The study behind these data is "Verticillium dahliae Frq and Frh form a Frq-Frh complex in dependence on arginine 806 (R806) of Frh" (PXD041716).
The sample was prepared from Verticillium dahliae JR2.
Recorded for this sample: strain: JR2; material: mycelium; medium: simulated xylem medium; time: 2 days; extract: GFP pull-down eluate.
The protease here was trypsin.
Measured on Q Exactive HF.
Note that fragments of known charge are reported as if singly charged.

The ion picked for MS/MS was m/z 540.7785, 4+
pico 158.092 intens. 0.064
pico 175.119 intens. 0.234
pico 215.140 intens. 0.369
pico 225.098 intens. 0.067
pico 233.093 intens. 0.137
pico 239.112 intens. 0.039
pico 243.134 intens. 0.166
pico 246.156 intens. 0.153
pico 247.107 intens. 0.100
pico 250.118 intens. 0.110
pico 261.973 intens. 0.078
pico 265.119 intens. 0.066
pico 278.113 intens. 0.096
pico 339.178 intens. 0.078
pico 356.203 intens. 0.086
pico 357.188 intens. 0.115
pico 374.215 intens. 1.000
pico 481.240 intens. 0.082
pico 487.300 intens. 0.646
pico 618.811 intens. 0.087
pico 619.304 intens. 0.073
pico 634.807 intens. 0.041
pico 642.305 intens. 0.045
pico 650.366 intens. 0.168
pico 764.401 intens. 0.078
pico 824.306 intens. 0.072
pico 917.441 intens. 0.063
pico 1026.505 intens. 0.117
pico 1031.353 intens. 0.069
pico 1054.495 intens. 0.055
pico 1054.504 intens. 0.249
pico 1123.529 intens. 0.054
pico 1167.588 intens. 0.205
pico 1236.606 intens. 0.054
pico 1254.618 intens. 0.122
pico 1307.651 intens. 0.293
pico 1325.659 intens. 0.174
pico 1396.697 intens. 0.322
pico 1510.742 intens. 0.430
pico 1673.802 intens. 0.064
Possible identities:
1. LETHIHADHLSAANYLQAR - high, 99%
Modifications: none
Elemental formula: C94H146N30O29
Monoisotopic mass: 2159.0872 Da
Mass error: -1.1 ppm
Bond coverage: 13 of 18
Source protein: Metallo-beta-lactamase domain-containing protein (BJF96_g3836, A0A2J8C7I3)
Organism: Verticillium dahliae
Termini: one end was not made by the enzyme
Matched peaks: {"y3": 374.215, "y4": 487.300, "b14": 1510.742, "a2": 215.140, "b13": 1396.697, "b12-H2O": 1307.651, "b9": 1054.504, "y1": 175.119, "b10": 1167.588, "b12": 1325.659, "y5": 650.366, "b2": 243.134, "y2": 246.156, "b11": 1254.618, "a9": 1026.505, "y3-NH3": 357.188, "int NY-CO": 250.118, "int NY": 278.113, "b11-H2O++": 618.811, "y3-H2O": 356.203, "b4": 481.240, "y6": 764.401, "y1-NH3": 158.092, "b15": 1673.802, "b8": 917.441, "b11-H2O": 1236.606, "int TH": 239.112}